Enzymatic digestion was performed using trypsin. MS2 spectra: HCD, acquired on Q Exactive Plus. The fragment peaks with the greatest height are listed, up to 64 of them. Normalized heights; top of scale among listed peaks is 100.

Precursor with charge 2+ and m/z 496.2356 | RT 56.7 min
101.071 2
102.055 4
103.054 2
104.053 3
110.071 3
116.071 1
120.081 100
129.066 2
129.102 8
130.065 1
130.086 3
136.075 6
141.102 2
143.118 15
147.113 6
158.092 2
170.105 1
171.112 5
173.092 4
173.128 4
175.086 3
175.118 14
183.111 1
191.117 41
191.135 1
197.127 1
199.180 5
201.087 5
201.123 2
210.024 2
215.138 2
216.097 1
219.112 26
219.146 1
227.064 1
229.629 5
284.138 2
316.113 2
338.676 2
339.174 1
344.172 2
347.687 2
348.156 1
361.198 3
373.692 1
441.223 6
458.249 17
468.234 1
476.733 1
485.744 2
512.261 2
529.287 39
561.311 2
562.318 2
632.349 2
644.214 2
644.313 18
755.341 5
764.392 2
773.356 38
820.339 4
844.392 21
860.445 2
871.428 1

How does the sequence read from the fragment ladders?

From precursor m/z 496.2356 and charge 2+, the neutral mass comes to 990.457 Da.

Stepping through the y ions from the C-terminus, beginning from water plus a proton (19.018):
y1 175.118: +156.100 = R
y2 361.198: +186.080 = W
y3 458.249: +97.051 = P
y4 529.287: +71.038 = A
y5 644.313: +115.026 = D
y6 773.356: +129.043 = E
y7 844.392: +71.036 = A
How far from the last y ion to MH+? 147.07 = F

b ions: N-terminus first, starting mass one proton (1.007):
b2 219.112: +218.105 = maybe A + F; order not shown
b3 348.156: +129.044 = E

FAEDAPWR is the matched peptide, and its calculated mass is 990.456 Da.

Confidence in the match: 0.99
Ions assigned: 120.081 imm F, 191.117 a2, 529.287 y4, 773.356 y6, 219.112 b2, 844.392 y7, 644.313 y5, 458.249 y3, 175.118 y1, 441.223 y3-NH3, 755.341 y6-H2O, 201.087 AE internal, 102.055 imm E, 173.092 AE-CO internal, 361.198 y2, 316.113 AED internal, 512.261 y4-NH3, 158.092 y1-NH3, 284.138 PW internal, 344.172 y2-NH3, 348.156 b3